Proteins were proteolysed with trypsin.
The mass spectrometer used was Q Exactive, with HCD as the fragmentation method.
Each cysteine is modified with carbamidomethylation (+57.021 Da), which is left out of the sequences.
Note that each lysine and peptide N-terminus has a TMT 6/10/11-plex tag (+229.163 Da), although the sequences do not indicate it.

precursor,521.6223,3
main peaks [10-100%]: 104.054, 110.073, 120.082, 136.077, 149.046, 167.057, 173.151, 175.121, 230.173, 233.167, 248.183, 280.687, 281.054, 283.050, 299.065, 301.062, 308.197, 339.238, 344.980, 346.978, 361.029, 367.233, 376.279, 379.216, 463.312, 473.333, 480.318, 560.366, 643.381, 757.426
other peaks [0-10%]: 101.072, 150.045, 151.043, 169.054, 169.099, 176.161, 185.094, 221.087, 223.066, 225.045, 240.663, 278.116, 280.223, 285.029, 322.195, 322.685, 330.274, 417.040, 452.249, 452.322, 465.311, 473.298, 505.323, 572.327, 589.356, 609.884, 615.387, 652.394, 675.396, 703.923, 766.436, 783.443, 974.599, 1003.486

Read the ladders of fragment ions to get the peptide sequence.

Precursor m/z = 521.6223, charge = 3+, neutral mass = 1561.845 Da.

Start at 19.018 (water plus a proton) and follow the y series from the C-terminus:
y1 376.279: +357.261 = K(+229.16)
y2 463.312: +87.033 = S
y3 560.366: +97.054 = P
y4 675.396: +115.030 = D
The whole peptide (MH+) lies 887.46 above the last y ion, matching a gap, not read here

With a proton (1.007) as the starting point, the b ladder from the N-terminus reads:
b1 367.233: +366.226 = H with the terminal +229.16
b2 480.318: +113.085 = L/I
b3 643.381: +163.063 = Y
b4 757.426: +114.045 = N

The complement of y 675.396 lies 131.04 from b 757.426: M

The peptide in the match is HIYNMDPSK, at 1561.833 Da by calculation. The masses do not tell L from I, so that choice is not read from the ladders.

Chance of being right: 99%
Fragment annotation: 104.054: immonium M; 110.073: immonium H; 136.077: immonium Y; 185.094: int(PS); 230.173: intact tag; 240.663: b2++; 278.116: int(YN); 280.687: y3++; 322.195: b3++; 339.238: a1+; 367.233: b1+; 376.279: y1+; 379.216: b4++; 452.322: a2+; 463.312: y2+; 480.318: b2+; 560.366: y3+; 615.387: a3+; 643.381: b3+; 675.396: y4+; 757.426: b4+